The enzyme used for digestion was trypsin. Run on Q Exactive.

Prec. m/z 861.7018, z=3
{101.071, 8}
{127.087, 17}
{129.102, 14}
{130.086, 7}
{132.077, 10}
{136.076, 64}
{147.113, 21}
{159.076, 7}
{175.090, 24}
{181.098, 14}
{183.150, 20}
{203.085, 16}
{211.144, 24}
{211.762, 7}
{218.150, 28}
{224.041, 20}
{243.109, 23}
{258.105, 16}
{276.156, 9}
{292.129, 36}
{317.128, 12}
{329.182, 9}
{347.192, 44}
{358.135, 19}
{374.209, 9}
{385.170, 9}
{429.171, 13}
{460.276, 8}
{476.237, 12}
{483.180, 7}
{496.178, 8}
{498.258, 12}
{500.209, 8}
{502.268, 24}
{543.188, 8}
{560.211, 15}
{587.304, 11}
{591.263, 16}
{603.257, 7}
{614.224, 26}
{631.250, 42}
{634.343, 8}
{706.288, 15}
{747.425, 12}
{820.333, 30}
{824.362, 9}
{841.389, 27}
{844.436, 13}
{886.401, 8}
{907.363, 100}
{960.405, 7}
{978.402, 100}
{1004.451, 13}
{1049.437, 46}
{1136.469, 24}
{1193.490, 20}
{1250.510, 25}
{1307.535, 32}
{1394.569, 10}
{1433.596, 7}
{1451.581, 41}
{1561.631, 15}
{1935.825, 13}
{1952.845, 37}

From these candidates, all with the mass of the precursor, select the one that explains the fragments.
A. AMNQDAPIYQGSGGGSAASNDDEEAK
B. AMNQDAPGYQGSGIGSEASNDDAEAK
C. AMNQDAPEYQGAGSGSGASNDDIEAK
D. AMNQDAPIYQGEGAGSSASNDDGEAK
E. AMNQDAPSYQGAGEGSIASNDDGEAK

A - AMNQDAPIYQGSGGGSAASNDDEEAK. The b and y ion matches total 23 for A, 12 for B, 9 for C, 12 for D and 9 for E.

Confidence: 99%
Annotated peaks: y1 (147.113), y2 (218.150), y3 (347.192), y4 (476.237), y5 (591.263), y6 (706.288), y7 (820.333), y8 (907.363), y9 (978.402), y10 (1049.437), y11 (1136.469), y12 (1193.490), y13 (1250.510), y14 (1307.535), y15 (1394.569), y16 (1451.581), y20 (1952.845), b2 (203.085), b3 (317.128), b5 (560.211), b6 (631.250), b8 (841.389), b9 (1004.451), y1-H2O (129.102), y1-NH3 (130.086), y3-H2O (329.182), y17-H2O (1561.631), y20-NH3 (1935.825), b5-NH3 (543.188), b6-NH3 (614.224), b8-NH3 (824.362), a2 (175.090), a6 (603.257), internal-SA (159.076), internal-PI-CO (183.150), internal-PI (211.144), internal-NQ (243.109), internal-YQ (292.129), internal-NQD (358.135), internal-PIY (374.209), internal-NQDA (429.171), internal-PIYQ (502.268), Q immonium (101.071), Y immonium (136.076)